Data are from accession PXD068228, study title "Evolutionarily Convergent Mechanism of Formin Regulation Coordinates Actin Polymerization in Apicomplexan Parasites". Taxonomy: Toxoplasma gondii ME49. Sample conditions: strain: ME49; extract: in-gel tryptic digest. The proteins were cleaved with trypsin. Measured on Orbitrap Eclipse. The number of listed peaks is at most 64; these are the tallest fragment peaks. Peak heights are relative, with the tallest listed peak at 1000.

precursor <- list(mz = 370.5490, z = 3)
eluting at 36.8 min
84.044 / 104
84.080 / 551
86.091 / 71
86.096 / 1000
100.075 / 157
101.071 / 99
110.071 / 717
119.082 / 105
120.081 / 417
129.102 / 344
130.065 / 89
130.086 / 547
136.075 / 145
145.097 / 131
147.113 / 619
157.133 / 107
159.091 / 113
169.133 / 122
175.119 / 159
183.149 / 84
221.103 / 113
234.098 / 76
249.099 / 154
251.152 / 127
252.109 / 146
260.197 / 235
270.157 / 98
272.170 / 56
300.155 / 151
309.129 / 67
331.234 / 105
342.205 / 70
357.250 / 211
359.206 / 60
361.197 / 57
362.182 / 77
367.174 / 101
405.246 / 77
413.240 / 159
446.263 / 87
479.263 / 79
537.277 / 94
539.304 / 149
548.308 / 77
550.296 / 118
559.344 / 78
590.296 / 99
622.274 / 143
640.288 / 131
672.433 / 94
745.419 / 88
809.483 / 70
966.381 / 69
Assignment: ATQHLLDAIK (prob. 99%)
Molecular formula: C49H84N14O15; Monoisotopic mass: 1108.6241 Da; Mass error: +1.0 ppm; Explained intensity: 60%; Cleavages seen: 7 of 9; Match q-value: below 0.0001; Observed mass: 1108.625 Da; Order taken from the database: A1-Q3
Assignments:
* 84.044 = Imm-Q-NH3
* 84.080 = Imm-K-NH3
* 86.096 = Imm-L/I
* 101.071 = Imm-Q
* 110.071 = Imm-H
* 129.102 = y1-H2O
* 130.086 = y1-NH3
* 145.097 = a2
* 147.113 = y1
* 251.152 = int. HL
* 260.197 = y2
* 300.155 = int. LDA
* 331.234 = y3
* 367.174 = int. TQH
* 405.246 = y7++
* 413.240 = int. LLDA
* 446.263 = y4
* 479.263 = int. HLLD
* 559.344 = y5
* 672.433 = y6
* 809.483 = y7